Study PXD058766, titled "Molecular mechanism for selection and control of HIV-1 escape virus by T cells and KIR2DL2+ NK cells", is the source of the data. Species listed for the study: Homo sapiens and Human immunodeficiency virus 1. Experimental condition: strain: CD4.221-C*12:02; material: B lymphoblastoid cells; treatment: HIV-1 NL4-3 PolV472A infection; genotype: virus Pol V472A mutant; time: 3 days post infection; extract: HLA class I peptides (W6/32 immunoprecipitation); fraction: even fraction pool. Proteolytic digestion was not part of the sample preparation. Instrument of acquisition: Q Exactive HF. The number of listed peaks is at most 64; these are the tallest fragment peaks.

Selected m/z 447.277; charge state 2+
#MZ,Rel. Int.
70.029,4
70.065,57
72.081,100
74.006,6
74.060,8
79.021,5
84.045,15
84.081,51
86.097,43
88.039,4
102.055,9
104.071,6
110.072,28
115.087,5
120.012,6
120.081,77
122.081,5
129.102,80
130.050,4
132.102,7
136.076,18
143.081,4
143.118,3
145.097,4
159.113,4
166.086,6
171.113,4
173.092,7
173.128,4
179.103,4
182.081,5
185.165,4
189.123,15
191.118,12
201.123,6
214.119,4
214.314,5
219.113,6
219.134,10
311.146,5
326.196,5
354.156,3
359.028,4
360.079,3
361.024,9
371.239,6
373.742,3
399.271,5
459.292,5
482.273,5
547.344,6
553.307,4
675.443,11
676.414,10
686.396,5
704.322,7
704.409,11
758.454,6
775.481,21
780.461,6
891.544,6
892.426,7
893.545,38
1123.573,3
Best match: AFKKSISL (prob. 40%); or FAKVTKSL (prob. 20%)
Ions assigned (best match):
132.10 → y1
219.13 → y2
547.34 → y5
675.44 → y6
219.11 → b2
201.12 → y2-H2O
191.12 → a2
893.55 → parent
84.08 → imm. K-NH3
86.10 → imm. L/I
120.08 → imm. F